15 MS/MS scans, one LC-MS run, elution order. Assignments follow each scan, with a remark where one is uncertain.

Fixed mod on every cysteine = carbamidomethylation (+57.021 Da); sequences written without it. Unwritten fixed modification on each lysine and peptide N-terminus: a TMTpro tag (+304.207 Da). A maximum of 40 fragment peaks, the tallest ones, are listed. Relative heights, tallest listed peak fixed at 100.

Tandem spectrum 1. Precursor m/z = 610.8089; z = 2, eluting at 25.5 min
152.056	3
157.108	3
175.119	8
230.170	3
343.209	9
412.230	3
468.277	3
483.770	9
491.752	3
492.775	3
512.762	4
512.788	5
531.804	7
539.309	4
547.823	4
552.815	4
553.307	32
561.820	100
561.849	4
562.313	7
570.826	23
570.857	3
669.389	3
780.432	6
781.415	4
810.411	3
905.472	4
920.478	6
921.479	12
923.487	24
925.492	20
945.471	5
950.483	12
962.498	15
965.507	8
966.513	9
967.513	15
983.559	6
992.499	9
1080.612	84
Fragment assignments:
mz,ion
175.119,y1
343.209,y3
468.277,b1
157.108,y1-H2O
412.230,y4-H3PO4
780.432,b4-H3PO4
561.820,p-H3PO4++
Shortlist:
1. YSRS[Phospho]PAR | 90%
2. YS[Phospho]RSPAR | 5%
Mass error: -0.2 ppm | Protein: CLK4-associating serine/arginine rich protein (Clasrp, Q8CFC7) | Location: 447-453 | Order taken from the database: S2-S4, P5-A6

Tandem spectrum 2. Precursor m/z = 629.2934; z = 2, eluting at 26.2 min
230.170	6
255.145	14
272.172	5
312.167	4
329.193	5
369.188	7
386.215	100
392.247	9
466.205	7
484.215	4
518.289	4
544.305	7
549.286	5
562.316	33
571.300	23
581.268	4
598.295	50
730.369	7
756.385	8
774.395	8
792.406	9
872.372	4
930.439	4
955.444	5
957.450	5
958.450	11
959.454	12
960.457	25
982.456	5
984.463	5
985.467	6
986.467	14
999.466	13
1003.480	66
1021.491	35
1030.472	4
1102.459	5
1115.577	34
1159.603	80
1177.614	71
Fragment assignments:
mz,ion
272.172,y2
329.193,y3
386.215,y4
598.295,y6
392.247,b1
872.372,b5
255.145,y2-NH3
312.167,y3-NH3
369.188,y4-NH3
484.215,y5-NH3
581.268,y6-NH3
562.316,b3-H3PO4
774.395,b5-H3PO4
Shortlist:
1. STS[Phospho]PDGGPR | 85%
2. ST[Phospho]SPDGGPR | 10%
Mass error: -0.0 ppm | Protein: GRB10-interacting GYF protein 1 (Gigyf1, Q99MR1) | Location: 226-234 | Order taken from the database: T2-S3, P4-D5, P8-R9

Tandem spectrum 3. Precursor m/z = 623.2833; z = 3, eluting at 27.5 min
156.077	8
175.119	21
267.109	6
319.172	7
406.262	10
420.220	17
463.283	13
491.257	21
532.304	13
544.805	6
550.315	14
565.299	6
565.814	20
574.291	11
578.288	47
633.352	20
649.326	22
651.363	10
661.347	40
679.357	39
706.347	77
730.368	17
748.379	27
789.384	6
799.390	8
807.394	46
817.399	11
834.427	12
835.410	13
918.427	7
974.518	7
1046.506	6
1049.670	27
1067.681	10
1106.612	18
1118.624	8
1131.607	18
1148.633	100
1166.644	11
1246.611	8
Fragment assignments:
mz,ion
175.119,y1
319.172,y3
420.220,y4
491.257,y5
578.288,y6
649.326,y7
706.347,y8
807.394,y9
406.262,b1
463.283,b2
550.315,b3
679.357,b4
789.384,y9-H2O
918.427,y10-NH3
532.304,b3-H2O
661.347,b4-H2O
748.379,b5-H2O
835.410,b6-H3PO4
651.363,a4
Shortlist:
1. TGSESS[Phospho]QTGASATSGR | 50%
2. TGSES[Phospho]SQTGASATSGR | 45%
Protein: Eukaryotic translation initiation factor 4B (Eif4b, Q8BGD9) | Location: 420-435

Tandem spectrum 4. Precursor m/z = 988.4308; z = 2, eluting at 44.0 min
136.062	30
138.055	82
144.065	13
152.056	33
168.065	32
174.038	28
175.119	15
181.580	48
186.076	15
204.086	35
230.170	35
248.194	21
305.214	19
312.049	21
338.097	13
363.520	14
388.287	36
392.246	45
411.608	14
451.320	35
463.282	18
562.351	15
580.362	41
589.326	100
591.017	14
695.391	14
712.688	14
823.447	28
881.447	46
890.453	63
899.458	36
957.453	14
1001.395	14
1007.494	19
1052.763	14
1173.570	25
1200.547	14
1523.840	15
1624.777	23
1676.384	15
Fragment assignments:
mz,ion
451.320,y1
580.362,y2
695.391,y3
823.447,y4
392.246,b1
463.282,b2
562.351,y2-H2O
1007.494,y6-H3PO4
589.326,b4-H3PO4
305.214,cleaved tag
Shortlist:
1. SAGS[Phospho]PSS[Phospho]DQDEK | 85%
2. SAGS[Phospho]PS[Phospho]SDQDEK | 10%
3. SAGSPS[Phospho]S[Phospho]DQDEK | 5%
Mass error: +0.0 ppm | Protein: Protein PRRC2C (Prrc2c, Q3TLH4) | Location: 186-197 | Order taken from the database: G3-D8

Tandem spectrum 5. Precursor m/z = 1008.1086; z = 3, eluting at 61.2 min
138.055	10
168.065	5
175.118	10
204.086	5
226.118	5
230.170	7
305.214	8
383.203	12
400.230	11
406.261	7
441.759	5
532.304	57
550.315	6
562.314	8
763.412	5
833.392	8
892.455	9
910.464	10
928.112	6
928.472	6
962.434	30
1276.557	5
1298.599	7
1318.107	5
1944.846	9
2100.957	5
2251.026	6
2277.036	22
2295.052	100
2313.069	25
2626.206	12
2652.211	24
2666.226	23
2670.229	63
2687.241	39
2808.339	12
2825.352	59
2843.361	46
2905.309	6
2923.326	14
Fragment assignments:
mz,ion
175.118,y1
400.230,y3
833.392,y7
962.434,y8
1276.557,y11
383.203,y3-NH3
1944.846,y18-H3PO4
2100.957,y19-H3PO4
2295.052,y21-H3PO4
532.304,b3-H3PO4
441.759,b6-H3PO4++
562.314,b9-H3PO4++
305.214,cleaved tag
Shortlist:
1. SGT[Phospho]PPRPGSVT[Phospho]NMQADECTATPQR | 45%
2. S[Phospho]GTPPRPGSVT[Phospho]NMQADECTATPQR | 30%
3. SGT[Phospho]PPRPGS[Phospho]VTNMQADECTATPQR | 5%
Protein: Serine/arginine repetitive matrix protein 2 (Srrm2, Q8BTI8) | Location: 821-844

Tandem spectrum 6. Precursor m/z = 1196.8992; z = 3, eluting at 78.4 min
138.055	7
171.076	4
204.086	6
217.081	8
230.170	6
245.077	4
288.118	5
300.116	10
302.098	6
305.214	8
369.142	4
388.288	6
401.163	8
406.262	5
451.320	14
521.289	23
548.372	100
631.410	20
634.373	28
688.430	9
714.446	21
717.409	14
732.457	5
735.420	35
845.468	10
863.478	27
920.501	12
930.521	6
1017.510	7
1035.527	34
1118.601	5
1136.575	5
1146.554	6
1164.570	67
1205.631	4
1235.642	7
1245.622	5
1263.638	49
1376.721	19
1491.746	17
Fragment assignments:
mz,ion
451.320,y1
548.372,y2
406.262,b1
521.289,b2
634.373,b3
735.420,b4
863.478,b5
920.501,b6
1035.527,b7
1164.570,b8
1263.638,b9
1376.721,b10
1491.746,b11
631.410,y3-H3PO4
732.457,y4-H3PO4
717.409,b4-H2O
845.468,b5-H2O
1017.510,b7-H2O
1146.554,b8-H2O
1245.622,b9-H2O
1136.575,a8
1235.642,a9
217.081,DT internal
245.077,DE internal
288.118,SEA internal
302.098,GDE internal
401.163,GDEV internal
305.214,cleaved tag
Shortlist:
1. TDLTQGDEVIDTTSEAGETSSTSETT[Phospho]PK | 95%
Mass error: +0.3 ppm | Protein: E3 SUMO-protein ligase RanBP2 (Ranbp2, Q9ERU9) | Location: 2317-2344 | Order taken from the database: T12-T26

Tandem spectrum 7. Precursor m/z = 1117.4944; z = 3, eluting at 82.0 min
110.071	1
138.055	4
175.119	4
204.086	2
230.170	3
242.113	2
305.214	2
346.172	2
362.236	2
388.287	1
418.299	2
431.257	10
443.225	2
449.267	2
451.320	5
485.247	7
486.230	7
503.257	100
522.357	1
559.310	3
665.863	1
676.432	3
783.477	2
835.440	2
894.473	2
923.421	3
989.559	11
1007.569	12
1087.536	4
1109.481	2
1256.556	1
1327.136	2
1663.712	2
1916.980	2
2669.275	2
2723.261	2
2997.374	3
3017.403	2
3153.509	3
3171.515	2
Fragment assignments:
mz,ion
175.119,y1
503.257,y5
923.421,y9
1109.481,y11
1256.556,y12
362.236,b1
485.247,y5-H2O
486.230,y5-NH3
431.257,b2-H3PO4
783.477,b5-H3PO4
1007.569,b7-H3PO4
1087.536,b7-H2O
665.863,b10-H3PO4++
242.113,PGS internal
110.071,H immonium
305.214,cleaved tag
Shortlist:
1. GS[Phospho]PVRHSPPELS[Phospho]QEEFGESFADPGSSR | 65%
2. GSPVRHS[Phospho]PPELS[Phospho]QEEFGESFADPGSSR | 25%
Protein: Protein transport protein Sec16A (Sec16a, E9QAT4) | Location: 2052-2078

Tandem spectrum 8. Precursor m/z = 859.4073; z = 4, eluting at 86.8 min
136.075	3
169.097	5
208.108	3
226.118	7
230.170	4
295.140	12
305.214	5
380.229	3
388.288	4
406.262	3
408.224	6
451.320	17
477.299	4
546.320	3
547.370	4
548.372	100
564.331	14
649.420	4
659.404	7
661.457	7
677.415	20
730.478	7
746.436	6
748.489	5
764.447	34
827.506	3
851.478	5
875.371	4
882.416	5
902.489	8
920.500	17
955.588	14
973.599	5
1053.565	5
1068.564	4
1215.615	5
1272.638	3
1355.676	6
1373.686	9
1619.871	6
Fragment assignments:
mz,ion
451.320,y1
548.372,y2
661.457,y3
1053.565,y6
406.262,b1
477.299,b2
564.331,b3
677.415,b4
764.447,b5
851.478,b6
730.478,y4-H3PO4
955.588,y6-H3PO4
546.320,b3-H2O
659.404,b4-H2O
746.436,b5-H2O
920.500,b7-H3PO4
649.420,a4
169.097,PA internal
226.118,PQ internal
136.075,Y immonium
305.214,cleaved tag
Shortlist:
1. TASISSS[Phospho]PSEGTPAVGSYGCTPQS[Phospho]LPK | 25%
2. TASISSS[Phospho]PSEGT[Phospho]PAVGSYGCTPQSLPK | 20%
3. TASISSS[Phospho]PSEGTPAVGSYGCT[Phospho]PQSLPK | 10%
4. TASISSS[Phospho]PSEGTPAVGS[Phospho]YGCTPQSLPK | 5%

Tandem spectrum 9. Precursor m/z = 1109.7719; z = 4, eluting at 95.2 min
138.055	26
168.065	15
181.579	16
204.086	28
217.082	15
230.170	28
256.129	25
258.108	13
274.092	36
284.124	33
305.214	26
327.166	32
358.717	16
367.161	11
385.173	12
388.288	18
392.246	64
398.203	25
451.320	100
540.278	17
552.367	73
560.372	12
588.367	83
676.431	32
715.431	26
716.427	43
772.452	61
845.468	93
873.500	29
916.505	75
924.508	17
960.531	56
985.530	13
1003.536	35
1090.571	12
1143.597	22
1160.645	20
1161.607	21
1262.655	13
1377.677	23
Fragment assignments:
mz,ion
451.320,y1
552.367,y2
715.431,y3
772.452,y4
873.500,y5
960.531,y6
1160.645,y8
392.246,b1
588.367,b3
716.427,b4
845.468,b5
916.505,b6
1003.536,b7
1090.571,b8
1161.607,b9
1262.655,b10
1377.677,b11
985.530,b7-H2O
1143.597,b9-H2O
560.372,a3
217.082,TD internal
258.108,QE internal
284.124,DPA internal
385.173,PADT internal
305.214,cleaved tag
Shortlist:
1. SPVQEASSATDTDTNSQEDPADTASVS[Phospho]SLSLSTGYTK | 15%
2. SPVQEASSATDTDTNSQEDPADTAS[Phospho]VSSLSLSTGYTK | 15%
3. SPVQEASSATDTDTNS[Phospho]QEDPADTASVSSLSLSTGYTK | 15%
4. SPVQEASSATDTDTNSQEDPADTASVSS[Phospho]LSLSTGYTK | 15%

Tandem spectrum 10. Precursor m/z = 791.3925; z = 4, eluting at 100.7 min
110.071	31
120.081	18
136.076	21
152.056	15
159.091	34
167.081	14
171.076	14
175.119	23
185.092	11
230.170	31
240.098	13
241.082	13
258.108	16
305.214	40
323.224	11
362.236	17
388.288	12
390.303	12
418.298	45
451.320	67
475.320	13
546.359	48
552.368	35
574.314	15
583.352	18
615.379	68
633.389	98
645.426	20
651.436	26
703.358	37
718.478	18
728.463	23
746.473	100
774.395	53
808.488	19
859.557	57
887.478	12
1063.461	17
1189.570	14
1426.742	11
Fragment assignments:
mz,ion
418.298,b1
546.359,b2
633.389,b3
746.473,b4
859.557,b5
615.379,b3-H2O
728.463,b4-H2O
390.303,a1
718.478,a4
305.214,cleaved tag
Shortlist:
1. LQSLLTSQENSSTTS[Phospho]PARNSLTQEVS | 15%
2. LQSLLTS[Phospho]QENSSTTSPARNSLTQEVS | 10%
3. LQSLLT[Phospho]SQENSSTTSPARNSLTQEVS | 10%
4. LQSLLTSQENSSTTSPARNS[Phospho]LTQEVS | 10%

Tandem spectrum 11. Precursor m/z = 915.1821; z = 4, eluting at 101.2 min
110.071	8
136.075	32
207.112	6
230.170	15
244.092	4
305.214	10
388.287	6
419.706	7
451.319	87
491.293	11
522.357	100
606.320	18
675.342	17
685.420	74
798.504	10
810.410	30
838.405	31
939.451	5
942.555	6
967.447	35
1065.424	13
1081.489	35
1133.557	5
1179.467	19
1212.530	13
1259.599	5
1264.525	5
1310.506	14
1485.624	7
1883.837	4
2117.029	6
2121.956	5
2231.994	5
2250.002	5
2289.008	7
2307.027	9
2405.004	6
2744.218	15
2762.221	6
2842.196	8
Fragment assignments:
mz,ion
451.319,y1
522.357,y2
685.420,y3
798.504,y4
942.555,y6
491.293,b1
606.320,b2
1065.424,b5
1179.467,b6
1310.506,b7
2405.004,b18
675.342,b3-H3PO4
838.405,b4-H3PO4
967.447,b5-H3PO4
1081.489,b6-H3PO4
1212.530,b7-H3PO4
1485.624,b10-H3PO4
1883.837,b14-H3PO4
2121.956,b16-H3PO4
2250.002,b17-H3PO4
2307.027,b18-H3PO4
2762.221,b23-H3PO4
2842.196,b23-H2O
244.092,EN internal
110.071,H immonium
136.075,Y immonium
305.214,cleaved tag
Shortlist:
1. WDS[Phospho]YENMSADGEVLHTQGPVDGSLYAK | 99%
Mass error: +0.0 ppm | Protein: Tensin-3 (Tns3, Q5SSZ5) | Location: 330-356 | Order taken from the database: S3-E5, S8-G18, P19-D21, G22-S23

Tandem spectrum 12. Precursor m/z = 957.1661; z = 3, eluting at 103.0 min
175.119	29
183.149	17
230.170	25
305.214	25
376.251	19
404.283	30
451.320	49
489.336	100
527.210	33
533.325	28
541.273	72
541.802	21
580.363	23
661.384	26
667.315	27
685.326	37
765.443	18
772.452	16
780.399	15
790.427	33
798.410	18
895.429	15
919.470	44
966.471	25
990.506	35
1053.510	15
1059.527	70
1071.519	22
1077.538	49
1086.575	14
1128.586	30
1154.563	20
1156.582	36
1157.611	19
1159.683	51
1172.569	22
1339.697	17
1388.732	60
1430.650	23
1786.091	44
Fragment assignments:
mz,ion
451.320,y1
580.363,y2
765.443,y4
376.251,b1
489.336,b2
772.452,b5
1086.575,b9
1157.611,b10
1388.732,y10-H3PO4
919.470,y14-NH3++
527.210,PGEAGD internal
305.214,cleaved tag
Shortlist:
1. AIPGEAGDAAILPSLS[Phospho]QEGQEK | 65%
2. AIPGEAGDAAILPS[Phospho]LSQEGQEK | 25%
Protein: Regulator of microtubule dynamics protein 3 (Rmdn3, Q3UJU9) | Location: 68-89

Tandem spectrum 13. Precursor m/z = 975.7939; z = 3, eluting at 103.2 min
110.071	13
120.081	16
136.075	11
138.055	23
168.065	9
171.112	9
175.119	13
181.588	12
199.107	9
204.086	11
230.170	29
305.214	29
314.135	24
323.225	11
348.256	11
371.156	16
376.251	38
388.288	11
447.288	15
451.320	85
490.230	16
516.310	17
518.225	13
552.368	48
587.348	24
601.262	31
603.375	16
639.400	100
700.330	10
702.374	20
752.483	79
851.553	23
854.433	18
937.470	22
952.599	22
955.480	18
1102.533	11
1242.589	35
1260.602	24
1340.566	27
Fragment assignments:
mz,ion
451.320,y1
552.368,y2
639.400,y3
752.483,y4
851.553,y5
952.599,y6
854.433,y13++
376.251,b1
447.288,b2
516.310,b3-H3PO4
587.348,b4-H3PO4
702.374,b5-H3PO4
348.256,a1
171.112,PT-CO internal
199.107,PT internal
314.135,PTD internal
371.156,PTDG internal
518.225,PTDGF internal
120.081,F immonium
305.214,cleaved tag
Shortlist:
1. AAS[Phospho]ADSTTEGT[Phospho]PTDGFTVLSTK | 40%
2. AAS[Phospho]ADS[Phospho]TTEGTPTDGFTVLSTK | 25%
3. AAS[Phospho]ADST[Phospho]TEGTPTDGFTVLSTK | 10%
4. AAS[Phospho]ADSTTEGTPT[Phospho]DGFTVLSTK | 10%
Protein: Core histone macro-H2A.1 (Macroh2a1, Q9QZQ8) | Location: 168-189

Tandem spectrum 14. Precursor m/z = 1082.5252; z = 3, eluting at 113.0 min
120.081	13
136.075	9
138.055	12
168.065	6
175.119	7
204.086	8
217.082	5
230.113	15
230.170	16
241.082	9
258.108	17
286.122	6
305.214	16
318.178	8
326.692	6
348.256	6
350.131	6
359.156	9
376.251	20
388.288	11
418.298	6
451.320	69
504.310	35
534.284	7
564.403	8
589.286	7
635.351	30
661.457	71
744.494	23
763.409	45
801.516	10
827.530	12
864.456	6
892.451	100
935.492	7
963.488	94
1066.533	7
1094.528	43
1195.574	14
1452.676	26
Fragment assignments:
mz,ion
451.320,y1
564.403,y2
661.457,y3
376.251,b1
504.310,b2
635.351,b3
763.409,b4
892.451,b5
963.488,b6
1094.528,b7
1195.574,b8
1452.676,b10
744.494,y4-H3PO4
348.256,a1
864.456,a5
935.492,a6
1066.533,a7
217.082,DT internal
230.113,TQ internal
258.108,QE internal
359.156,TQE internal
120.081,F immonium
305.214,cleaved tag
Shortlist:
1. AQMQEAMTQEVSDVFSDTTT[Phospho]PIK | 90%
Mass error: +0.2 ppm | Protein: Vinculin (Vcl, Q64727) | Location: 585-607 | Order taken from the database: Q9-E10, V11-T20

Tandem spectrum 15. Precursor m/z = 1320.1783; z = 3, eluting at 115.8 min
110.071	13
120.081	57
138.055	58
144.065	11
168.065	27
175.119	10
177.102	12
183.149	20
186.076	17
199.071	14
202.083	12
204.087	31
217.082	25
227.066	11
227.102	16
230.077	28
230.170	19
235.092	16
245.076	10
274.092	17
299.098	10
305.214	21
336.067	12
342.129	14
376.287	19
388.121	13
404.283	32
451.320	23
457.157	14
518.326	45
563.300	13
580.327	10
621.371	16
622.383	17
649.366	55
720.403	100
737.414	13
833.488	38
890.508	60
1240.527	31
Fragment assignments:
mz,ion
235.092,y2
404.283,b1
518.326,b2
649.366,b3
720.403,b4
833.488,b5
890.508,b6
217.082,y2-H2O
376.287,a1
621.371,a3
202.083,NS internal
230.077,ND internal
110.071,H immonium
120.081,F immonium
305.214,cleaved tag
Shortlist:
1. VNMALGFS[Phospho]DFDLSEGDDDDHDGDDAENDVDNSE | 45%
2. VNMALGFSDFDLS[Phospho]EGDDDDHDGDDAENDVDNSE | 15%

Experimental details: The sample was taken from Mus musculus. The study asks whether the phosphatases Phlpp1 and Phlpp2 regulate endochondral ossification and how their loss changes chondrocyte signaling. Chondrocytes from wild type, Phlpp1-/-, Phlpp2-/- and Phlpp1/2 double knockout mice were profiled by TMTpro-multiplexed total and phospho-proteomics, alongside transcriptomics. The sample: material: chondrocytes; extract: phosphopeptide enriched (Fe-NTA); fraction: 05. Digestion was done with trypsin. MS instrument: Orbitrap Fusion Lumos.